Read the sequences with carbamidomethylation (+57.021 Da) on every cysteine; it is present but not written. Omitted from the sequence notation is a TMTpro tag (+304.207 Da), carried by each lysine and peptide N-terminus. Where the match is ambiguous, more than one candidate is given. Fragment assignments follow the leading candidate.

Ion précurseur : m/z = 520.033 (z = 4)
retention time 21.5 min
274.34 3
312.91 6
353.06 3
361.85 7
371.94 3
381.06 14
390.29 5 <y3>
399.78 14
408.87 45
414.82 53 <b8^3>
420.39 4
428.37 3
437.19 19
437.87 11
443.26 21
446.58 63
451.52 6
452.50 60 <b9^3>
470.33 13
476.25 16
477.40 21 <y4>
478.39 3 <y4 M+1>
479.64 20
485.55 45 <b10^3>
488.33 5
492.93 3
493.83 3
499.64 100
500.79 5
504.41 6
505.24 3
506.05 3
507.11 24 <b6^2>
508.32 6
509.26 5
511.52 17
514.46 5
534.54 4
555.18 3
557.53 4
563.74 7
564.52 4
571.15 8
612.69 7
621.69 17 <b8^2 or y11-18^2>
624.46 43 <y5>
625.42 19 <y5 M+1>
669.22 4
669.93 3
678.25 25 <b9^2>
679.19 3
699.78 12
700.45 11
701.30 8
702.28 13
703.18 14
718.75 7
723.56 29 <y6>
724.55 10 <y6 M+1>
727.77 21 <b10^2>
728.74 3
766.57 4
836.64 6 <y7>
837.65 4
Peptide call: LRDEGHQTLVFSQSR
P(correct): 95%
Modified residues: only the fixed ones; Molecular formula: C83[13C]7H146N26[15N]2O28; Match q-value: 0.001; Protein's organism: Homo sapiens; Observed mass: 2076.103 Da

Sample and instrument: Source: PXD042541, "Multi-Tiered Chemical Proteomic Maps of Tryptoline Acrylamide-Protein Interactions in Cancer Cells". The sample material stems from Homo sapiens. Sample details: strain: Ramos; material: cells. enzyme=trypsin. Fragmentation | CID. Expect fragment mass errors of up to 0.5 m/z.